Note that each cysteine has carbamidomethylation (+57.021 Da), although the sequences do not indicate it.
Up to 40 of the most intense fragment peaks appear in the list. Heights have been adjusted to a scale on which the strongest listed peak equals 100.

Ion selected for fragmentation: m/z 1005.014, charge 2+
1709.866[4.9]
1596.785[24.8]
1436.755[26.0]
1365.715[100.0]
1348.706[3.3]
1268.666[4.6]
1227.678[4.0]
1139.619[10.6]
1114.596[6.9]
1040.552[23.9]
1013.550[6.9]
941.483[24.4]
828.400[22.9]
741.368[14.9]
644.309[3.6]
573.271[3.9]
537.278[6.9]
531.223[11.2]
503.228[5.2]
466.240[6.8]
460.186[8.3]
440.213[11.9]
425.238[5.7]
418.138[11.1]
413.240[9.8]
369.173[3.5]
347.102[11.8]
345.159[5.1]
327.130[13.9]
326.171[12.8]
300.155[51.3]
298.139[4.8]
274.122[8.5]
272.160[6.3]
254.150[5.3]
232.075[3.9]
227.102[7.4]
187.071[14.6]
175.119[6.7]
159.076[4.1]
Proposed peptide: DAIICAPEVVLSGFAYQR
Estimated confidence: 99%
Mods: only the fixed ones
Share of listed intensity explained: 77%
Bonds covered: 13 of 17
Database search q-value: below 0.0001
Fragment ions: 175.119 [y1]; 466.240 [y3]; 537.278 [y4]; 828.400 [y7]; 941.483 [y8]; 1040.552 [y9]; 1139.619 [y10]; 1365.715 [y12]; 1436.755 [y13]; 1596.785 [y14]; 1709.866 [y15]; 187.071 [b2]; 300.155 [b3]; 413.240 [b4]; 573.271 [b5]; 644.309 [b6]; 1268.666 [b12]; 159.076 [a2]; 272.160 [a3]; 227.102 [internal PE]; 232.075 [internal CA]; 274.122 [internal IC]; 298.139 [internal APE]; 326.171 [internal PEV]; 345.159 [internal ICA]; 425.238 [internal PEVV]

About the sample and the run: Taxonomy: Helicobacter cinaedi CCUG 18818 = ATCC BAA-847. Experimental condition: strain: ATCC BAA-847. Proteolysis: trypsin. The experiment used Q Exactive HF as its mass spectrometer.